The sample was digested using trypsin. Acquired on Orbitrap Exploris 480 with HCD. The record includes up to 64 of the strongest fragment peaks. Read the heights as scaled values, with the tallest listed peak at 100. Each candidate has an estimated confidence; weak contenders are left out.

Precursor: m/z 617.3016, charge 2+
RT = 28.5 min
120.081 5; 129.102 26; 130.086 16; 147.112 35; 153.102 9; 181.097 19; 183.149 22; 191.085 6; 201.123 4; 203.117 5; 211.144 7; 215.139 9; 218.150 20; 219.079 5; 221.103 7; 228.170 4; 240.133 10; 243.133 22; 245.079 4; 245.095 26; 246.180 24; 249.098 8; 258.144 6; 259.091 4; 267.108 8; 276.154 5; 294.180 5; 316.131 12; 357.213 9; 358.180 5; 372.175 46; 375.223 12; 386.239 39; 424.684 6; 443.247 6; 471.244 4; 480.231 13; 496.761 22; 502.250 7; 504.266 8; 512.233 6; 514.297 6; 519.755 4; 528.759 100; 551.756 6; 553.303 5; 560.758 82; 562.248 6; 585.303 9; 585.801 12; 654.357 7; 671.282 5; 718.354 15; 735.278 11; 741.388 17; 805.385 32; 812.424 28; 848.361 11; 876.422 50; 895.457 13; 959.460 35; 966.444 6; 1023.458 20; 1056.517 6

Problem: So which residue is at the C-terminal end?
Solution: That is lysine (K).

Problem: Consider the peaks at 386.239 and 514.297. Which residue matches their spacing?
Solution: The interval measures 128.058 and matches glutamine (Q), residue mass 128.059.

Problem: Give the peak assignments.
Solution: 147.112 = y1; 218.150 = y2; 386.239 = y4; 514.297 = y5; 718.354 = y7; 805.385 = y8; 876.422 = y9; 1023.458 = y10; 512.233 = y10++; 560.758 = y11++; 211.144 = b2; 358.180 = b3; 848.361 = b8; 129.102 = y1-H2O; 130.086 = y1-NH3; 201.123 = y2-NH3; 654.357 = y7-CH4SO; 741.388 = y8-CH4SO; 812.424 = y9-CH4SO; 959.460 = y10-CH4SO; 480.231 = y10-CH4SO++; 1056.517 = y11-CH4SO; 528.759 = y11-CH4SO++; 551.756 = y11-H2O++; 294.180 = b3-CH4SO; 183.149 = a2; 585.303 = precursor-CH4SO++; 240.133 = int. PAA; 316.131 = int. PM[Oxidation]A; 585.801 = precursor-CH4SO++ isotope

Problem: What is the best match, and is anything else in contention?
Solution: LPM[Oxidation]ASGM[Oxidation]QPAAK
Confidence: 99%
Alternative assignments: none found

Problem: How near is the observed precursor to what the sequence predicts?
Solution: Calc. m/z 617.3019, error -0.6 ppm.

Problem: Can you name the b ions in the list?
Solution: b2, b3 and b8.

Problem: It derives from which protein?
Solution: protein-serine/threonine phosphatase (Mp_5g14150, A0AAF6BI76), residues 25 to 36.

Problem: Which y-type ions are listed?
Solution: y1, y2, y4, y5, y7, y8, y9, y10 and y11.